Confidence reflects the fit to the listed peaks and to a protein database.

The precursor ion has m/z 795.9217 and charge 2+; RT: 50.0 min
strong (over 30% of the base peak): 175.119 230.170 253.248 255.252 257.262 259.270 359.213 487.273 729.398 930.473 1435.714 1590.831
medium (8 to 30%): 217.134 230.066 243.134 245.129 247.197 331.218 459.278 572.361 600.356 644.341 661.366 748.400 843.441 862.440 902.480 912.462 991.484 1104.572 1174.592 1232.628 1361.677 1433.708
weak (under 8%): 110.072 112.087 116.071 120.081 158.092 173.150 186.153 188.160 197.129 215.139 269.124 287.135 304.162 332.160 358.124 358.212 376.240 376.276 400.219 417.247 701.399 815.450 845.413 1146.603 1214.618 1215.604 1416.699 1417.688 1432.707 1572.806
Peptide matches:
1) (tmt)-EQLENSPFLER	99%
Modifications: a TMT 6/10/11-plex tag on the N-terminus; Bond coverage: 9 of 10; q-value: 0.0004; Precursor neutral mass: 1589.829 Da
Peak labels: y1 = 175.119, y2 = 304.162, y3 = 417.247, y5 = 661.366, y6 = 748.400, y7 = 862.440, y8 = 991.484, y9 = 1104.572, y10 = 1232.628, b1 = 359.213, b2 = 487.273, b3 = 600.356, b4 = 729.398, b5 = 843.441, b6 = 930.473, b8 = 1174.592, y1-NH3 = 158.092, y2-NH3 = 287.135, y3-NH3 = 400.219, y5-NH3 = 644.341, y7-NH3 = 845.413, y10-H2O = 1214.618, y10-NH3 = 1215.604, b6-H2O = 912.462, a1 = 331.218, a2 = 459.278, a3 = 572.361, a4 = 701.399, a5 = 815.450, a6 = 902.480, a8 = 1146.603, p = 1590.831, internal LE-CO = 215.139, internal PF-CO = 217.134, internal LE = 243.134, internal PF = 245.129, internal SPF = 332.160, internal PFL = 358.212, immonium R-NH3 = 112.087, immonium F = 120.081, cleaved tag = 230.170

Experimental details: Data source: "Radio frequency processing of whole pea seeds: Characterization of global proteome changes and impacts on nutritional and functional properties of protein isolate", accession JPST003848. Sample: Lathyrus oleraceus subsp. oleraceus. The sample: material: seed protein isolate. The peptides result from digestion with trypsin. Recorded on Q Exactive.